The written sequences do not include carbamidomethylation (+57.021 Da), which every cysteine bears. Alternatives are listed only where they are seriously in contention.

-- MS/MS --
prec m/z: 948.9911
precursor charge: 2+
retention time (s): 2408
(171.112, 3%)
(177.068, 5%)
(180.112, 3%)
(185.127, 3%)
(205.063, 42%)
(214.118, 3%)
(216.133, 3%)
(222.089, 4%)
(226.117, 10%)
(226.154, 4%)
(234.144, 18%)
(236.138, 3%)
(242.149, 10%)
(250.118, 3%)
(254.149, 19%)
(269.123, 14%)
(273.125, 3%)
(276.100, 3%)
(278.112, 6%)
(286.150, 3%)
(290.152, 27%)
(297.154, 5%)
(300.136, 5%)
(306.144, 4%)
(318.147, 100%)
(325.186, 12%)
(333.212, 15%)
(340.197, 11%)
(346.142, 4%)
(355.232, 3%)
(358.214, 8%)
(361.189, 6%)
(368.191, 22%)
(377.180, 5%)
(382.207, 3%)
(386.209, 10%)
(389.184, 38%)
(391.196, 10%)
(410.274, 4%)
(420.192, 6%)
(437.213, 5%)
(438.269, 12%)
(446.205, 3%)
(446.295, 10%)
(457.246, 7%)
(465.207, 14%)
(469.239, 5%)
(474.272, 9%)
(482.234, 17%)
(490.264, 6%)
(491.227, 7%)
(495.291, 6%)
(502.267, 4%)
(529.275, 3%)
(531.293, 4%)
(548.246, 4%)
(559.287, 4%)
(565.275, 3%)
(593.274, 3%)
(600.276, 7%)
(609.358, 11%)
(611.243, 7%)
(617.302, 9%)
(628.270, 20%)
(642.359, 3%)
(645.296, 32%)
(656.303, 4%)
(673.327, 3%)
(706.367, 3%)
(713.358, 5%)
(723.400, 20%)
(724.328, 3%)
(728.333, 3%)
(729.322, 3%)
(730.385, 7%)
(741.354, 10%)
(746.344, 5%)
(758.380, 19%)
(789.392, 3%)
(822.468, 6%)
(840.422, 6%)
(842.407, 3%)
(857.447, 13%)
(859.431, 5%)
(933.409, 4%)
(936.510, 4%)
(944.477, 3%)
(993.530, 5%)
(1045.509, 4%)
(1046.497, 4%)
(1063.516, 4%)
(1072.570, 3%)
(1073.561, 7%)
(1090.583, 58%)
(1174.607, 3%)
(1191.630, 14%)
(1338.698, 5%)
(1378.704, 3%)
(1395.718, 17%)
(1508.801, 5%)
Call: M(ox)GLALGFTPGNVNYIVSK (99%)
Modified residues: oxidation on M1
Precursor mass error: -7.3 ppm
Share of listed intensity explained: 69%
Bond coverage: 15 of 17
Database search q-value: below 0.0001
Observed mass: 1895.968 Da
Residues whose order the peaks leave open: M1-G2, S17-K18
Explained peaks: internal GL = 171.11, a2 = 177.07, internal LA = 185.13, b2 = 205.06, internal NV = 214.12, y2-H2O = 216.13, y2 = 234.14, internal GLA = 242.15, internal NY-CO = 250.12, b3-CH4SO = 254.15, internal PGN = 269.12, internal NY = 278.11, a3 = 290.15, b3-H2O = 300.14, internal GFT = 306.14, b3 = 318.15, b4-CH4SO = 325.19, y3 = 333.21, internal GLAL = 355.23, a4 = 361.19, internal PGNV = 368.19, internal VNY = 377.18, b4 = 389.18, internal NYI = 391.20, b5-CH4SO = 438.27, y4 = 446.30, a5 = 474.27, internal PGNVN = 482.23, internal VNYI = 490.26, b6-CH4SO = 495.29, b5 = 502.27, a6 = 531.29, b6 = 559.29, y5 = 609.36, b7-CH4SO = 642.36, internal PGNVNY = 645.30, y6 = 723.40, b8-H2O = 789.39, y7 = 822.47, y8 = 936.51, y9 = 993.53, y10-H2O = 1072.57, y10-NH3 = 1073.56, y10 = 1090.58, y11 = 1191.63, y12 = 1338.70, y13-NH3 = 1378.70, y13 = 1395.72, y14 = 1508.80

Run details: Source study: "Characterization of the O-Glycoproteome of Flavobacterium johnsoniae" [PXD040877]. Source species: Flavobacterium johnsoniae UW101. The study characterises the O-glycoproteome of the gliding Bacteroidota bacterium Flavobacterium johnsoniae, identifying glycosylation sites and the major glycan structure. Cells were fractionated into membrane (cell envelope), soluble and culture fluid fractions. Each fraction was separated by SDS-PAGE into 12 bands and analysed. Sample conditions: strain: UW101; material: soluble fraction; extract: SDS-PAGE gel bands, trypsin digest. The proteins were cleaved with trypsin. Instrument | Orbitrap Fusion Lumos.